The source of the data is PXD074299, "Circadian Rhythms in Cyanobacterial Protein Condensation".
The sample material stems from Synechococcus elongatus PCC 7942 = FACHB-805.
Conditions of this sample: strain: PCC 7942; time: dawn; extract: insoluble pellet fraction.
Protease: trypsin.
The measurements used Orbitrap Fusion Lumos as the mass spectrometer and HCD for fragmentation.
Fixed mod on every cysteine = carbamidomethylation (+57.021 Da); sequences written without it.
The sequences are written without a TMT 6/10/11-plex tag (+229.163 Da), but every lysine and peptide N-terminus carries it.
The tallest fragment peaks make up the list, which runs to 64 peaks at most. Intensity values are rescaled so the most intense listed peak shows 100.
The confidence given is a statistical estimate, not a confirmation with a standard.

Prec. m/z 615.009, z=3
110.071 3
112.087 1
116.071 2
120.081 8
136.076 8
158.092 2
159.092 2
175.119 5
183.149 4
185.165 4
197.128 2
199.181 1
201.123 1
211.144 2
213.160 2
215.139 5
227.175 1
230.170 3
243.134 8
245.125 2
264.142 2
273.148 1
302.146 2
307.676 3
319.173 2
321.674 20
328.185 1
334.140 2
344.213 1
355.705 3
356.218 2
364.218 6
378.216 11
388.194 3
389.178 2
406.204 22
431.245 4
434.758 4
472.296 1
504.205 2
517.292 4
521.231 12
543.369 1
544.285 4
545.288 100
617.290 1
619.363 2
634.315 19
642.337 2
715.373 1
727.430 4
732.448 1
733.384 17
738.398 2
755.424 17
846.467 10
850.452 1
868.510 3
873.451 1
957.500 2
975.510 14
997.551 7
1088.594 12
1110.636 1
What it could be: {"GGSNPLLELVLDSGSR": "99%"}
Calculated mass: 1842.0050 Da; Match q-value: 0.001; Observed mass: 1842.005 Da; Order taken from the database: G1-G2, G14-S15
Explained peaks:
175.12	y1
319.17	y3
406.20	y4
521.23	y5
634.32	y6
733.38	y7
846.47	y8
975.51	y9
1088.59	y10
344.21	b2
431.25	b3
545.29	b4
642.34	b5
755.42	b6
868.51	b7
997.55	b8
1110.64	b9
158.09	y1-NH3
245.13	y2-NH3
302.15	y3-NH3
388.19	y4-H2O
389.18	y4-NH3
504.21	y5-NH3
617.29	y6-NH3
715.37	y7-H2O
957.50	y9-H2O
738.40	b6-NH3
517.29	a4
727.43	a6
183.15	internal-PL-CO
185.17	internal-LV-CO
199.18	internal-LL-CO
211.14	internal-PL
213.16	internal-LV
215.14	internal-LE-CO
227.18	internal-LL
243.13	internal-LE
328.19	internal-VLD
356.22	internal-LLE
112.09	imm. R-NH3
230.17	whole tag